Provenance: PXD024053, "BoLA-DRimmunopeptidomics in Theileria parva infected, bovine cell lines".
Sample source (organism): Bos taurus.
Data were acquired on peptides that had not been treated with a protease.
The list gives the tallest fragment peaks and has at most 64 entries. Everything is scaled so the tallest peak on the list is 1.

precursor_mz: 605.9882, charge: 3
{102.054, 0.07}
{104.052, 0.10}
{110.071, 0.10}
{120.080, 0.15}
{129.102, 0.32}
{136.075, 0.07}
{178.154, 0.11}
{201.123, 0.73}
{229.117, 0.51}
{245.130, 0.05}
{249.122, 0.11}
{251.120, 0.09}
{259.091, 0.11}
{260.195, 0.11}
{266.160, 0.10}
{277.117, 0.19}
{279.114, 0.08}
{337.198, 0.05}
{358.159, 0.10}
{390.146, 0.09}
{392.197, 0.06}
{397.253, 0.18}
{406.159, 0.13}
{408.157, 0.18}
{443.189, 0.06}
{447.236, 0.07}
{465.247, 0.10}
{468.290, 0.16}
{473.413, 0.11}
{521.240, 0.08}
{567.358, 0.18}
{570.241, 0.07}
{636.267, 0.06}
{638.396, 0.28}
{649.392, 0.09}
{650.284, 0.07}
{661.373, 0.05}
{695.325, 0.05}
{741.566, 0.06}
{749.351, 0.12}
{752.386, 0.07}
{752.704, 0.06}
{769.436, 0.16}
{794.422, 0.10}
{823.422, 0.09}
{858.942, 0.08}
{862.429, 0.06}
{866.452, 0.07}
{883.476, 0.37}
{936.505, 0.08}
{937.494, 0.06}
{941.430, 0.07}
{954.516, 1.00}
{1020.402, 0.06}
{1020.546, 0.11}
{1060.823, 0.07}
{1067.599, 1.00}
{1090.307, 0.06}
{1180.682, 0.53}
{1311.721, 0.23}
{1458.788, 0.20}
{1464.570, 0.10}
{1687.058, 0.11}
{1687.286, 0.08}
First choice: VEEFMLLANMAVAHKI
Probability: 0.99
Next best: none
Calculated monoisotopic mass: 1814.9423 Da
Cleavages seen: 14 of 15
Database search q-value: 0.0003
Source protein: DIS3-like exonuclease 2 (DIS3L2, E1B7R0)
Residues: 582-597
Taxon: Bos taurus
Order not fixed by the main ion series: K15-I16
Fragment ions: y2 at 260.20, y3 at 397.25, y4 at 468.29, y5 at 567.36, y6 at 638.40, y7 at 769.44, y8 at 883.48, y9 at 954.52, y10 at 1067.60, y11 at 1180.68, y12 at 1311.72, y13 at 1458.79, y14^2+ at 794.42, y15^2+ at 858.94, b2 at 229.12, b3 at 358.16, b5 at 636.27, b6 at 749.35, b7 at 862.43, y8-17 at 866.45, y9-17 at 937.49, a2 at 201.12, int(ML) at 245.13, int(EF-28) at 249.12, int(FM-28) at 251.12, int(EE) at 259.09, int(HK) at 266.16, int(EF) at 277.12, int(FM) at 279.11, int(AHK) at 337.20, int(EFM-18) at 390.15, int(FML) at 392.20, int(EEF) at 406.16, int(EFM) at 408.16, int(EFML) at 521.24, imm E at 102.05, imm M at 104.05, imm H at 110.07, imm F at 120.08